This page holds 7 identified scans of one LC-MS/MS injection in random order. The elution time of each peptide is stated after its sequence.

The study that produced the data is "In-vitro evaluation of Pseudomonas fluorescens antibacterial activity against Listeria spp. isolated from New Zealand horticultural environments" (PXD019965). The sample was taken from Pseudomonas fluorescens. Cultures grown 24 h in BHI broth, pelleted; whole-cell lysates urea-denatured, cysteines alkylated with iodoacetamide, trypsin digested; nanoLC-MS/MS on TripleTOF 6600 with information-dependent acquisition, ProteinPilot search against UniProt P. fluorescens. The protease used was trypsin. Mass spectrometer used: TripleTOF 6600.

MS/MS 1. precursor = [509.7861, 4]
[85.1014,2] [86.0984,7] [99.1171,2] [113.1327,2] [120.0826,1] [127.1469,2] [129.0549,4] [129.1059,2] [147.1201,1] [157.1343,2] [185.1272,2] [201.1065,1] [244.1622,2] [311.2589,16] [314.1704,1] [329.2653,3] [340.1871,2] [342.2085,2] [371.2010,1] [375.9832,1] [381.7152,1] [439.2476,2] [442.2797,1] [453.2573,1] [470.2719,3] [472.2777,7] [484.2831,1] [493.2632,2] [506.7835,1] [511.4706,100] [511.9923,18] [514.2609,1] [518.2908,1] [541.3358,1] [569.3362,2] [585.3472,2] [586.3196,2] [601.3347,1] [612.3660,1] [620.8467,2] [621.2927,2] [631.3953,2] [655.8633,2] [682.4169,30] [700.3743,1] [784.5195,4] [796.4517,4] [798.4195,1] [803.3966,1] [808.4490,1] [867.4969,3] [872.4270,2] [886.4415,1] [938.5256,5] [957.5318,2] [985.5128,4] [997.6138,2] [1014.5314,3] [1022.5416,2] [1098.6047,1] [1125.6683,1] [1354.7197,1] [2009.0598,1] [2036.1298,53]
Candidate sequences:
1) VKNQVMDGLLAANPIEVPK, firm, 99%
Fragment ions:
y2 +PK 244.1622
y4 +EV 472.2777
y6 +PI 682.4169
y7 +N 796.4517
y8 +A 867.4969
y9 +A 938.5256
b3 +VKN 342.2085
b4 +Q 470.2719
b5 +V 569.3362
b6 +M 700.3743
b8 +DG 872.4270
b9 +L 985.5128
b9^2+ 493.2632
b10 +L 1098.6047
b12^2+ +AA 620.8467
b13 +N 1354.7197
a4 442.2797
prec 2036.1298
int(PIE) 340.1871
int(KNQ) 371.2010
imm L/I 86.0984
Retention time: 82.7 min

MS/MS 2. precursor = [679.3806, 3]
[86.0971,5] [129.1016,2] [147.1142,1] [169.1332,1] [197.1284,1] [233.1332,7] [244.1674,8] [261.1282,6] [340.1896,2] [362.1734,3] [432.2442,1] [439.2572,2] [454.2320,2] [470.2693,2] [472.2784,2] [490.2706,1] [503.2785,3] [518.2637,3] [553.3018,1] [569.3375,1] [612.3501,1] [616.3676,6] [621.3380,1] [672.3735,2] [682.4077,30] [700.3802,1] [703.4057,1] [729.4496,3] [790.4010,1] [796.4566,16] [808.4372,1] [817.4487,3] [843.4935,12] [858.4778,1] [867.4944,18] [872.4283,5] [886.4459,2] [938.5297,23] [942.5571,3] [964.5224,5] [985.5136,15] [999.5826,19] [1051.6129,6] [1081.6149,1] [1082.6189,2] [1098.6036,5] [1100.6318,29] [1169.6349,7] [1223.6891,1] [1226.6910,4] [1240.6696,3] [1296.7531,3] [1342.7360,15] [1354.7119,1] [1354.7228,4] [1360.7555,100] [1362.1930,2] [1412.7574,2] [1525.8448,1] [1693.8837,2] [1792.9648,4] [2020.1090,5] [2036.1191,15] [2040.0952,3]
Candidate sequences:
1) VKNQVMDGLLAANPIEVPK, firm, 99%
Fragment ions:
y1 +K 147.1142
y2 +P 244.1674
y4 +EV 472.2784
y6 +PI 682.4077
y7 +N 796.4566
y8 +A 867.4944
y9 +A 938.5297
y10 +L 1051.6129
b4 470.2693
b5 +V 569.3375
b6 +M 700.3802
b8 +DG 872.4283
b9 +L 985.5136
b10 +L 1098.6036
b11 +A 1169.6349
b12 +A 1240.6696
b13 +N 1354.7119
b16 +PIE 1693.8837
b17 +V 1792.9648
y1-18 129.1016
prec 2036.1191
int(PIEV) 439.2572
int(NPIE) 454.2320
imm L/I 86.0971
Retention time: 82.3 min

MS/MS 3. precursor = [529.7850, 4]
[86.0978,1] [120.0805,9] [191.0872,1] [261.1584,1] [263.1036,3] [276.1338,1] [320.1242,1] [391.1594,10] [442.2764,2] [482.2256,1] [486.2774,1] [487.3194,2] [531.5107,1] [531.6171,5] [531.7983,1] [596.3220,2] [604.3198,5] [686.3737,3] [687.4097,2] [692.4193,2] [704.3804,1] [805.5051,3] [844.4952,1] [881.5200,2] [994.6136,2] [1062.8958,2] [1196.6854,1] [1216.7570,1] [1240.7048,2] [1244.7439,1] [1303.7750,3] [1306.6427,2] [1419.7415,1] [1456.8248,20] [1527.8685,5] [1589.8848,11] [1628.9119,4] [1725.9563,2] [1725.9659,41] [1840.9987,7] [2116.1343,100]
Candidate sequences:
1) AGFDPTAPDLHLGHTVLINK, firm, 99%
Fragment ions:
y2 +NK 261.1584
y4 +LI 487.3194
y8 881.5200
y9 +L 994.6136
y11 +LH 1244.7439
y13 +PD 1456.8248
y13^3+ 486.2774
y14 +A 1527.8685
y15 +T 1628.9119
y16 +P 1725.9659
y17 +D 1840.9987
b3 +AGF 276.1338
b4 +D 391.1594
int(FD) 263.1036
int(GFD) 320.1242
int(PTAPD) 482.2256
imm L/I 86.0978
imm F 120.0805
Probable co-eluting peptide: ASQSGQLILHLPAVR/3 at m/z 530.64, with y4 442.2764, y6 692.4193, y7 805.5051, y11 1216.7570
Retention time: 75.1 min

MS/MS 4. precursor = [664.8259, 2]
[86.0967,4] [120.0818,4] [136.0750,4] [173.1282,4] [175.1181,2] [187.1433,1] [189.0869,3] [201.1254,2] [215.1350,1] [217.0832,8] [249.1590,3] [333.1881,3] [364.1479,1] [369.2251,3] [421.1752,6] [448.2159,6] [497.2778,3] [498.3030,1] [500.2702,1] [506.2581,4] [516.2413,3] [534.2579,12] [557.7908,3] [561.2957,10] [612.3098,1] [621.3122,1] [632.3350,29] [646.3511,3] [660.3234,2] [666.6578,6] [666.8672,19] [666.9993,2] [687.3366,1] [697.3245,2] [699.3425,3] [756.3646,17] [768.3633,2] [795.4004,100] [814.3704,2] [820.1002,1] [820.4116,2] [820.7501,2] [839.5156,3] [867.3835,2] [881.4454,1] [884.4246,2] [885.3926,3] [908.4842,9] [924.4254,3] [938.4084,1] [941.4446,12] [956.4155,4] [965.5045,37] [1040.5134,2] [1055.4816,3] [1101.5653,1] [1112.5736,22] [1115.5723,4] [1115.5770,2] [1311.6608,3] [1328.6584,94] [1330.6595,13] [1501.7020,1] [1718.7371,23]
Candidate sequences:
1) SEFGIYALDTGR, firm, 99%
Fragment ions:
y1 +R 175.1181
y3 +TG 333.1881
y4 +D 448.2159
y5 +L 561.2957
y6 +A 632.3350
y7 +Y 795.4004
y8 +I 908.4842
y9 +G 965.5045
y10 +F 1112.5736
y11^2+ +E 621.3122
b2 +SE 217.0832
b3 +F 364.1479
b4 +G 421.1752
b5 +I 534.2579
b6 +Y 697.3245
b7 +A 768.3633
b8 +L 881.4454
y11-18^2+ 612.3098
b5-18 516.2413
a2 189.0869
a5 506.2581
imm L/I 86.0967
imm F 120.0818
imm Y 136.0750
Retention time: 74.5 min

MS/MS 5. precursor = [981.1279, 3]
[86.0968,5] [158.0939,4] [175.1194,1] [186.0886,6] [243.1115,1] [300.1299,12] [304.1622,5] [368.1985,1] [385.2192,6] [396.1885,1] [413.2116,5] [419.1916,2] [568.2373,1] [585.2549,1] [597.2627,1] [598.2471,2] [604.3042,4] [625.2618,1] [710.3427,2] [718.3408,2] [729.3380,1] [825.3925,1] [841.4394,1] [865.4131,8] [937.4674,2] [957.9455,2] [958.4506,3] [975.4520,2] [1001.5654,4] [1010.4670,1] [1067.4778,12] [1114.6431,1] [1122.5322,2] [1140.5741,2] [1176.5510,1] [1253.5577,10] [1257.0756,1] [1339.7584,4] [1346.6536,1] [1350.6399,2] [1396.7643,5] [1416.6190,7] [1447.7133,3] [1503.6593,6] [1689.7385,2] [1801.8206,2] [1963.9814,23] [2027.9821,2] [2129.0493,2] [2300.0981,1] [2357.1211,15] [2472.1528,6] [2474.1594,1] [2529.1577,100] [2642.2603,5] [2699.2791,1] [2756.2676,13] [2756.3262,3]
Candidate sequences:
1) NAGGIGDGGNTILLANSYWSDFNGKDER, firm, 99%
Fragment ions:
y1 +R 175.1194
y2 +E 304.1622
y3 +D 419.1916
y5 +GK 604.3042
y6 +N 718.3408
y7 +F 865.4131
y9 +SD 1067.4778
y10 +W 1253.5577
y11 +Y 1416.6190
y12 +S 1503.6593
y15 +LAN 1801.8206
y16^2+ +L 957.9455
y17 +I 2027.9821
y18 +T 2129.0493
y20 +GN 2300.0981
y21 +G 2357.1211
y22 +D 2472.1528
y23 +G 2529.1577
y24 +I 2642.2603
y25 +G 2699.2791
y26 +G 2756.2676
b2 +NA 186.0886
b3 +G 243.1115
b4 +G 300.1299
b5 +I 413.2116
b7 +GD 585.2549
b13 1140.5741
b5-17 396.1885
b7-17 568.2373
b8-17 625.2618
b12-17 1010.4670
b13-18 1122.5322
a2 158.0939
a5 385.2192
prec-17^3+ 975.4520
imm L/I 86.0968
y16^2+ isotope 958.4506
Retention time: 89.7 min

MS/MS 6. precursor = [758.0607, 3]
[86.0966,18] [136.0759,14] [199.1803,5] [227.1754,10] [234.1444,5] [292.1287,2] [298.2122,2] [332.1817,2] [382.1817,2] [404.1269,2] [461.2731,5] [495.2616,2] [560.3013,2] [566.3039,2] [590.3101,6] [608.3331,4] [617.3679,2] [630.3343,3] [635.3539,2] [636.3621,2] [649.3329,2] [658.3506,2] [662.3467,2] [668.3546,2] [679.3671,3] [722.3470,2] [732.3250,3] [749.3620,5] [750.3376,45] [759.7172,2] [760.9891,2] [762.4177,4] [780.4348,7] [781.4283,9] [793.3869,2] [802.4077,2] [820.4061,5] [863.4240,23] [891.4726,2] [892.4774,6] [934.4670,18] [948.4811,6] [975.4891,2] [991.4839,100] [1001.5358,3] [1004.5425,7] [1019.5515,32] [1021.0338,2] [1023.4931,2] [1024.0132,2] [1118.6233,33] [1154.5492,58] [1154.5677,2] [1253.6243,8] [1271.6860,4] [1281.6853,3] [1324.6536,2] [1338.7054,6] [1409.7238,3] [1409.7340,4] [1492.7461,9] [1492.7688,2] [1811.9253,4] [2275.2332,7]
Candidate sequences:
1) LIAYFATPAAVYGAIC(cam)ENLSK, firm, 99%
Fragment ions:
y2 +SK 234.1444
y5 +ENL 590.3101
y6 +C(cam) 750.3376
y7 +I 863.4240
y8 +A 934.4670
y9 +G 991.4839
y10 +Y 1154.5492
y11 +V 1253.6243
y12 +A 1324.6536
y14 +PA 1492.7461
y19^2+ 1023.4931
b2 +LI 227.1754
b3 +A 298.2122
b4 +Y 461.2731
b5 +F 608.3331
b7 +AT 780.4348
b10 +PAA 1019.5515
b11 +V 1118.6233
b12 +Y 1281.6853
b13 +G 1338.7054
b14 +A 1409.7340
b17 +IC(cam)E 1811.9253
y6-18 732.3250
b7-18 762.4177
b10-18 1001.5358
a2 199.1803
int(YGA) 292.1287
int(IAYF) 495.2616
imm L/I 86.0966
imm Y 136.0759
Retention time: 108.6 min

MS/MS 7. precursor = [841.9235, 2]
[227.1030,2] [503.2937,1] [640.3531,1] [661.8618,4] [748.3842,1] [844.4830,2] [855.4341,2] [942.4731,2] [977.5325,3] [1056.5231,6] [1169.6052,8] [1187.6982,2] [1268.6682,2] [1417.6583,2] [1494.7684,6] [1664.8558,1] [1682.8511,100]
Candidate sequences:
1) STPEVLNSSQHSLQR, firm, 99%
Fragment ions:
y4 503.2937
y5 +H 640.3531
y7 +SQ 855.4341
y8 +S 942.4731
y9 +N 1056.5231
y10 +L 1169.6052
y11 +V 1268.6682
y13 +PE 1494.7684
prec 1682.8511
Retention time: 45.0 min